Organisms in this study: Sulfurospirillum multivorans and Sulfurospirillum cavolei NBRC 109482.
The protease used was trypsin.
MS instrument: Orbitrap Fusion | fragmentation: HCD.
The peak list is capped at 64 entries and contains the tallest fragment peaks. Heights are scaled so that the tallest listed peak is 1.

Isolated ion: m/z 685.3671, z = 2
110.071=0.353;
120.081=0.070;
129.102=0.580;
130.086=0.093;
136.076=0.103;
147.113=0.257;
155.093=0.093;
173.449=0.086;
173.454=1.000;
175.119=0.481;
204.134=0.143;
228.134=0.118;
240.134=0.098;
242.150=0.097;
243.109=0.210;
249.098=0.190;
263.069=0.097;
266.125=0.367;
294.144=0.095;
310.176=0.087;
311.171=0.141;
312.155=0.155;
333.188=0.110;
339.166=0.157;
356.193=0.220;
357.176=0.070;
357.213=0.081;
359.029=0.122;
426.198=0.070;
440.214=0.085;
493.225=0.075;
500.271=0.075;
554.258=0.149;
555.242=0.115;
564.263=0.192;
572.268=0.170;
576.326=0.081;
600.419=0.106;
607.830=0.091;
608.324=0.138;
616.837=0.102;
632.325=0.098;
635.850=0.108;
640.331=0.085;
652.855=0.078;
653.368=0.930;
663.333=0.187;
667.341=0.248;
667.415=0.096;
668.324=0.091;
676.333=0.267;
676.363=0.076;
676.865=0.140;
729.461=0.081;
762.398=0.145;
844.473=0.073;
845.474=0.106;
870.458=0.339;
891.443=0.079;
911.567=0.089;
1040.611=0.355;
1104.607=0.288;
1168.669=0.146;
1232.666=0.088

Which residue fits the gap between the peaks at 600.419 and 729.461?
The match is glutamate (E): gap 129.042, residue mass 129.043.

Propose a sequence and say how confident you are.
HQEM(+15.99)VELAIKR
Match probability: 99%

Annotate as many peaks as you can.
110.071 [imm. H], 175.119 [y1], 249.098 [b2-NH3], 266.125 [b2], 600.419 [y5], 607.830 [y10-H2O++], 608.324 [y10-NH3++], 616.837 [y10++], 653.368 [prec-CH4SO++], 676.363 [prec-H2O++], 729.461 [y6], 911.567 [y8-CH4SO], 1040.611 [y9-CH4SO], 1104.607 [y9], 1168.669 [y10-CH4SO], 1232.666 [y10]

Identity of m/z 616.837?
The ion at m/z 616.837 is y10++, corresponding to the last 10 residues (QEMVELAIKR), charge 2+.

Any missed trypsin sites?
1; cleavage was missed after K10.

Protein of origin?
Small ribosomal subunit protein bS18 (rpsR, A0AA86DXT0, Sulfurospirillum multivorans), residues 52 to 62.

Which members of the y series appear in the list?
y1, y5, y6, y9 and y10.